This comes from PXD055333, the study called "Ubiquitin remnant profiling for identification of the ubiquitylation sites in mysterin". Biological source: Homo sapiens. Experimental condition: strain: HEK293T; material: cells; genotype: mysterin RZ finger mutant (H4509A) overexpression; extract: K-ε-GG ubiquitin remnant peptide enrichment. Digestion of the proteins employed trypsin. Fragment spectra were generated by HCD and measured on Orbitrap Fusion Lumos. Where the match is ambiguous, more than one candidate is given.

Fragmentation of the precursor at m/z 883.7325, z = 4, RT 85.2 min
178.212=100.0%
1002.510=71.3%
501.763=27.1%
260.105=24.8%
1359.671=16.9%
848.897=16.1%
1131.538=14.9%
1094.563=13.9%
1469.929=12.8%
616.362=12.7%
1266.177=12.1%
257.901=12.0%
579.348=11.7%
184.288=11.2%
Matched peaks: 260.105 internal MQ; 501.763 y_9(2+); 616.362 b_11(2+); 1002.510 y_9; 1094.563 y_19(2+); 1131.538 y_10; 1359.671 y_12
Leading candidate: LRGGMQIFVKTLTGK(gg)TITLEVEPSDTIENVK [uncertain]; else LRGGMQIFVK(gg)TLTGKTITLEVEPSDTIENVK [outside chance]
The site of the modification is ambiguous.
Measured neutral mass: 3530.901 Da